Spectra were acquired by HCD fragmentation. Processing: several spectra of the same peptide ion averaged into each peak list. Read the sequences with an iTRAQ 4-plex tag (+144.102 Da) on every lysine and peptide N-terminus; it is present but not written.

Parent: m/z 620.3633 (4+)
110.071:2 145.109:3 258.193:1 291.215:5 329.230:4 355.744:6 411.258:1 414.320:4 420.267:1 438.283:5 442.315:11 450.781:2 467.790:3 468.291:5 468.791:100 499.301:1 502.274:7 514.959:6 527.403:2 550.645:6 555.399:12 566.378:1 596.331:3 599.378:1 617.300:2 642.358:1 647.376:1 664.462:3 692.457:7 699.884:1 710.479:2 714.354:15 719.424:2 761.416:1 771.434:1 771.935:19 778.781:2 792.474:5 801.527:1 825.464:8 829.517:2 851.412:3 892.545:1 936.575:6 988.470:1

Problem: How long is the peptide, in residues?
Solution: It contains 17 residues.

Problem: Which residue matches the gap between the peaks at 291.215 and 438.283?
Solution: A gap of 147.068 fits phenylalanine (F), residue mass 147.068.

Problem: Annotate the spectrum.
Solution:
291.22  y1
438.28  y2
710.48  y3
355.74  y3^2+
420.27  y4^2+
936.58  y5
468.79  y5^2+
719.42  y9^2+
825.46  y11^2+
550.65  y11^3+
596.33  y12^3+
258.19  b1
329.23  b2
442.32  b3
555.40  b4
692.46  b5
829.52  b6
771.94  b12^2+
514.96  b12^3+
411.26  y4-18^2+
414.32  a3
527.40  a4
664.46  a5
801.53  a6
499.30  internal PEK
502.27  internal DKGG
714.35  internal PDKGGD
110.07  H immonium
145.11  whole tag

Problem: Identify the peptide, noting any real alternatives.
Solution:
1. LAIIHHPDKGGDPEKFK (almost certain, 99%)

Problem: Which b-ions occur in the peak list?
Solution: b1, b2, b3, b4, b5, b6 and b12.

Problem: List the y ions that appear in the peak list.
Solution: y1, y2, y3, y4, y5, y9, y11 and y12.

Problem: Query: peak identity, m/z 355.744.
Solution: m/z 355.744 is due to y3^2+, that is, the last 3 residues (KFK), charge 2+.